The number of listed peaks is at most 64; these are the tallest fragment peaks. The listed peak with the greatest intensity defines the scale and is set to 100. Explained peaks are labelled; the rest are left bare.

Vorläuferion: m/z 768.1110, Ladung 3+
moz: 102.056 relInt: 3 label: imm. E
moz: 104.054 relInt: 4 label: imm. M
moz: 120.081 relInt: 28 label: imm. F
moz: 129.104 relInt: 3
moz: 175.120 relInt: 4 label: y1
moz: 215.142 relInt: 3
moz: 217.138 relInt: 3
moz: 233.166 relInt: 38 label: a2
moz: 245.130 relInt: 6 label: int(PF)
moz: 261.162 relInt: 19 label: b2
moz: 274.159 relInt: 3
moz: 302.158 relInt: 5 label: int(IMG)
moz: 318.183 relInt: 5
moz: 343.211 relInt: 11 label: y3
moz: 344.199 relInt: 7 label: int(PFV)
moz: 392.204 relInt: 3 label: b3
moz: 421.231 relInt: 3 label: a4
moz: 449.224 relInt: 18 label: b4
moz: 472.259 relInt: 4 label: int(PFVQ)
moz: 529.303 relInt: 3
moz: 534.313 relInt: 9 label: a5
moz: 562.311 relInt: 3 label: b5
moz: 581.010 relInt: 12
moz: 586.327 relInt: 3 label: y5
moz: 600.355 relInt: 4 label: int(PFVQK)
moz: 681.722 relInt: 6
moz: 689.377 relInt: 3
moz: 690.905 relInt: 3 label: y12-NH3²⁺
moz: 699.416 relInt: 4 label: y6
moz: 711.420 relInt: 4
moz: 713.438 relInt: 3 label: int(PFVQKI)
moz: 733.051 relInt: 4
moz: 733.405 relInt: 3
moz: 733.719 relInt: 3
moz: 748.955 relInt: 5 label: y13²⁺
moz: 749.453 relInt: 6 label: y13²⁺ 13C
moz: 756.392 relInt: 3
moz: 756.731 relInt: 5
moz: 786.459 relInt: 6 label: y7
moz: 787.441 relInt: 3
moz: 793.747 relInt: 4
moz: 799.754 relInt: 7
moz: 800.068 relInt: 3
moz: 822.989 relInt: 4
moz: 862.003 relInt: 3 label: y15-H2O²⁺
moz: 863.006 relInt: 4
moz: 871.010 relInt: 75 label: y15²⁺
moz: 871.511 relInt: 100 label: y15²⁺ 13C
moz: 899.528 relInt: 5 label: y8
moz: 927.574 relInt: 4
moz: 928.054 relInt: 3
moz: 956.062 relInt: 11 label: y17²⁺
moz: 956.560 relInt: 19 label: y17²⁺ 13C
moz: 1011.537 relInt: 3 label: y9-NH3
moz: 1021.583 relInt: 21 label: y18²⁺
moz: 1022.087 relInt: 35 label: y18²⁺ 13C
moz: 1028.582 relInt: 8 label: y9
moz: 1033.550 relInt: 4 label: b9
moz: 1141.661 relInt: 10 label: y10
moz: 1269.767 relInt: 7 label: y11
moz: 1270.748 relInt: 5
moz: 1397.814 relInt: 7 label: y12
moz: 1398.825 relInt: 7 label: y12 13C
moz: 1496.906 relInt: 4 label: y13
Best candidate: FIMGIPFVQKIELSLKDAPR
Confidence: very strong
Elemental formula: C108H176N26O27S
Calculated mass: 2301.2919 Da
Mass error: +8.4 ppm
Backbone bonds with an ion: 15 of 19
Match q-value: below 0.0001

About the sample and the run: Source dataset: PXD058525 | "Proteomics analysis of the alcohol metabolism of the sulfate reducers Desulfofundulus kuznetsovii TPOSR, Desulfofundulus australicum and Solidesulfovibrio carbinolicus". The protease used was trypsin. The instrument was Orbitrap Exploris 480, and the fragmentation method was HCD.